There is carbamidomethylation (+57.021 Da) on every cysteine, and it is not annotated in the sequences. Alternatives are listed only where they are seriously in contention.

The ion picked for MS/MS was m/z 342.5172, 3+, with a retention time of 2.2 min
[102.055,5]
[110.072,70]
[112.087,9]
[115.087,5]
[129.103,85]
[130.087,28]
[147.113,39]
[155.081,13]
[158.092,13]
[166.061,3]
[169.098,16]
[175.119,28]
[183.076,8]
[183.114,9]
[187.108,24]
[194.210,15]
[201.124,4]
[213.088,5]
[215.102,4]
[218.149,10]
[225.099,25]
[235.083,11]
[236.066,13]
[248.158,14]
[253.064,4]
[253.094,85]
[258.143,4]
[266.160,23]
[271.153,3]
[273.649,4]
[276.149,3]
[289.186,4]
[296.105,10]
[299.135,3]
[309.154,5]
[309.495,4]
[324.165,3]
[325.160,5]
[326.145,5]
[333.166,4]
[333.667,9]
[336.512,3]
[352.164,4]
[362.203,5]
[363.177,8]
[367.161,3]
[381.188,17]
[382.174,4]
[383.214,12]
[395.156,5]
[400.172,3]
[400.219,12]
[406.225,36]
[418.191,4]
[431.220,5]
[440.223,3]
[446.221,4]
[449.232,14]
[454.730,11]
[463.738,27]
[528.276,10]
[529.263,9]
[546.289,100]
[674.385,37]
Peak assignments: y1 +K (147.113), y2 +T (248.158), y3 +N (362.203), y4 +S (449.232), y5 +P (546.289), y5²⁺ (273.649), y6 +K (674.385), y7²⁺ +H (406.225), y7³⁺ (271.153), y8²⁺ +D (463.738), y8³⁺ (309.495), b2 +VD (215.102), b3 +H (352.164), b8²⁺ (440.223), y1-H2O (129.103), y1-NH3 (130.087), y4-H2O (431.220), y5-H2O (528.276), y5-NH3 (529.263), y8-H2O²⁺ (454.730), b7-NH3²⁺ (381.188), a2 (187.108), a3 (324.165), p-H2O³⁺ (336.512), int. DH-CO (225.099), int. DH (253.094), int. HK (266.160), int. PSN (299.135), immonium H (110.072)
Best candidate: VDHKPSNTK - confident, 99%
Error: -0.4 ppm
Explained intensity: 72%
Backbone bonds with an ion: 8 of 8
Neutral mass: 1024.530 Da

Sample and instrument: Sample origin: Homo sapiens. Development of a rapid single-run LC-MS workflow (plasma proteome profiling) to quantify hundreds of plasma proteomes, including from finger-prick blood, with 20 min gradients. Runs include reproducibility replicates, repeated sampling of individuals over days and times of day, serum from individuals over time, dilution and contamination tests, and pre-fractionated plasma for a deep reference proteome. Recorded for this sample: material: serum. Method used for fragmentation: HCD.